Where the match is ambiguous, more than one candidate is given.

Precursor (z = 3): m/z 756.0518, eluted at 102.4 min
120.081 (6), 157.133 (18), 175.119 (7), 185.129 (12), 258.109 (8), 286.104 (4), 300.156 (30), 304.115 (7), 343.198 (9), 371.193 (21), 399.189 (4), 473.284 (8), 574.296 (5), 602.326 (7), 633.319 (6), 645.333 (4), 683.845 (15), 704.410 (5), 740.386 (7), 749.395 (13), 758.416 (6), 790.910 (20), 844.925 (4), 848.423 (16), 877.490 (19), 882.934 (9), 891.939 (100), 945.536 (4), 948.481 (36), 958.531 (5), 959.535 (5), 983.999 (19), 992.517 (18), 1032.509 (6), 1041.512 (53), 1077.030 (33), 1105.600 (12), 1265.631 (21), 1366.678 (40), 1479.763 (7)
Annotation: 175.119 (y1 +R) | 473.284 (y4 +QGI) | 602.326 (y5 +E) | 749.395 (y6 +F) | 877.490 (y7 +K) | 992.517 (y8 +D) | 1105.600 (y9 +L) | 1265.631 (y10 +C[Carbamidomethyl]) | 633.319 (y10²⁺) | 1366.678 (y11 +T) | 683.845 (y11²⁺) | 1479.763 (y12 +I) | 740.386 (y12²⁺) | 790.910 (y13²⁺ +T) | 848.423 (y14²⁺ +D) | 891.939 (y15²⁺ +S) | 948.481 (y16²⁺ +I) | 983.999 (y17²⁺ +A) | 1041.512 (y18²⁺ +D) | 1077.030 (y19²⁺ +A) | 185.129 (b2 +IA) | 300.156 (b3 +D) | 371.193 (b4 +A) | 882.934 (y15-H2O²⁺) | 1032.509 (y18-H2O²⁺) | 157.133 (a2) | 343.198 (a4) | 258.109 (internal EQ) | 286.104 (internal SDT-H2O) | 304.115 (internal SDT) | 120.081 (immonium F)
Possible peptides:
1. IADAISDTITC[Carbamidomethyl]LDKFEQGIR, probability 0.99
Formula: C97H160N26O34S
Calculated monoisotopic mass: 2265.1311 Da
Bonds covered: 17 of 19
From protein: Uncharacterized protein (KIW84_050541, A0A9D4WK44)
Protein positions: 198-217
Residues whose order the peaks leave open: Q17-I19

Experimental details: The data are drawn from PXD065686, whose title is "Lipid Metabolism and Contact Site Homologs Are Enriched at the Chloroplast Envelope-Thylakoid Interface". Origin (species): Lathyrus oleraceus. Sample conditions: material: chloroplast membrane fraction; extract: sucrose gradient membrane fraction, in-gel tryptic digest. The peptides come from proteins digested with trypsin. Measurements were performed with Orbitrap Eclipse as the instrument.